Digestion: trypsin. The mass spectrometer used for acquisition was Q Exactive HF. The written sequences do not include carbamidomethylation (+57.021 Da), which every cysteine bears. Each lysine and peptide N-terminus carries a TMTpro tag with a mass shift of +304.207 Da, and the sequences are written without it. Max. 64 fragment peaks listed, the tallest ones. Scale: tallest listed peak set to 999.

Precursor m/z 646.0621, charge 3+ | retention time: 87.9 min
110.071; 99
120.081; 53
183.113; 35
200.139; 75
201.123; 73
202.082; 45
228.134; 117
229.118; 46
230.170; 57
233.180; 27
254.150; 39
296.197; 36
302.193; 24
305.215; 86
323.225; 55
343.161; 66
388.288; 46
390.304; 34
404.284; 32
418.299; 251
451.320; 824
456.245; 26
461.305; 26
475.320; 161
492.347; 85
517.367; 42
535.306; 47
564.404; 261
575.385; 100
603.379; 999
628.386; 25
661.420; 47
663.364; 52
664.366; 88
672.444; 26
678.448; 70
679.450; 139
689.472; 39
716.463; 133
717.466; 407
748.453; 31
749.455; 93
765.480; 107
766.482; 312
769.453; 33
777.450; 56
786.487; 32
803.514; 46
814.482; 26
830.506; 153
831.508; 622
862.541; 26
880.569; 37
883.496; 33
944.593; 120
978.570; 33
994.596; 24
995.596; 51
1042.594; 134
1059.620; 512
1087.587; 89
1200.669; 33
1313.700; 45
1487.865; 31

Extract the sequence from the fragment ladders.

The uncharged mass of the precursor at m/z 646.0621 (3+) is 1935.164 Da.

y series, C-terminal residue first, counted from water plus a proton (19.018):
y1 451.320: +432.302 = K(+304.21)
y2 564.404: +113.084 = L/I
y3 678.448: +114.044 = N
y4 765.480: +87.032 = S
Mass difference, last y ion to MH+: 1170.69 = a stretch that the mass alone does not identify

b series, N-terminal end first, starting from the mass of a proton (1.007):
b1 418.299: +417.292 = L/I with the terminal +304.21
b2 475.320: +57.021 = G
b3 603.379: +128.059 = Q
b4 716.463: +113.084 = L/I
b5 830.506: +114.043 = N

Joining the ladders at b 830.506 and y 765.480: 341.19 = a stretch that the mass alone does not identify

That gives LGQLN{341.19}SNLK; these steps do not settle the rest. Mass does not tell L from I, so L stands for either.

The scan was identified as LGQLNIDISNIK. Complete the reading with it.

Gap 341.19 -> IDI (341.195)
The peptide's calculated mass is 1935.165 Da.

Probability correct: 0.99
Fragment matches: 183.113 -> internal IS-H2O, 200.139 -> internal LN-CO, 201.123 -> internal IS, 202.082 -> internal SN, 228.134 -> internal LN, 229.118 -> internal ID, 305.215 -> cleaved tag, 343.161 -> internal NID, 390.304 -> a1, 418.299 -> b1, 451.320 -> y1, 456.245 -> internal LNID, 475.320 -> b2, 564.404 -> y2, 575.385 -> a3, 603.379 -> b3, 661.420 -> y3-NH3, 678.448 -> y3, 716.463 -> b4, 748.453 -> y4-NH3, 765.480 -> y4, 830.506 -> b5